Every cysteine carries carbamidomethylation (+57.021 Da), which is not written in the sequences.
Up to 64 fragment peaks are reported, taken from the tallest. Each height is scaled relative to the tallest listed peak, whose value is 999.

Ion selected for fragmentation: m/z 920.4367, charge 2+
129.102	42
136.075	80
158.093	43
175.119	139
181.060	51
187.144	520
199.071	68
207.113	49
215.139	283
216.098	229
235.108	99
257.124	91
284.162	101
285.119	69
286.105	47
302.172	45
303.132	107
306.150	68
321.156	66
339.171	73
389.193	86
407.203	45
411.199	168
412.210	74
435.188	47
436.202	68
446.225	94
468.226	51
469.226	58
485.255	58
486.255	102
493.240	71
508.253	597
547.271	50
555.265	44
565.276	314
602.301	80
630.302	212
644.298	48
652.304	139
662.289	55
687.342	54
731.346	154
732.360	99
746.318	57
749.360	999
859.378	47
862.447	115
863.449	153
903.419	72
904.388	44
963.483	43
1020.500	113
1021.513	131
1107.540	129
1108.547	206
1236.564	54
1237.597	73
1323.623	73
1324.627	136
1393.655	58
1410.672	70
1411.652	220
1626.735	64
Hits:
- TLSQSSESGTLPSGPPGHT - 0.99
Monoisotopic mass: 1838.8646 Da; Intensity explained: 62%; Cleavages seen: 15 of 18; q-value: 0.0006; Source protein: Protein NDRG2 (Ndrg2, Q9QYG0); Position in protein: 348-366; Taxon: Mus musculus; Measured neutral mass: 1838.859 Da; Order not shown by the fragments: T1-L2, P16-G17, H18-T19
Peak assignments:
749.360  y8
508.253  y5
187.144  a2
565.276  y6
215.139  b2
216.098  SQ internal
1411.652  b15-18
411.199  y4
731.346  y8-18
652.304  y7
1107.540  y12
862.447  y9
1020.500  y11
303.132  SQS internal
284.162  b3-18
257.124  y2
389.193  PPGH internal
1323.623  y14
493.240  PSGPPG internal
1410.672  y15
285.119  SQS-18 internal
1236.564  y13
547.271  y6-18
859.378  b9-18
302.172  b3
963.483  y10

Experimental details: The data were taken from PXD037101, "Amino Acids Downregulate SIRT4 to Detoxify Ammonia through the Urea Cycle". Sample origin: Mus musculus. FASP digestion with trypsin, immunoaffinity enrichment of carbamyl-lysine peptides with a pan-anti-carbamyl lysine antibody, desalting; nanoLC C18 reversed-phase on an Orbitrap Fusion Lumos, data-dependent acquisition with HCD fragmentation. Experimental condition: material: liver; extract: carbamyl-lysine peptide immunoenrichment. Proteolysis: trypsin. Measured on Orbitrap Fusion Lumos (HCD).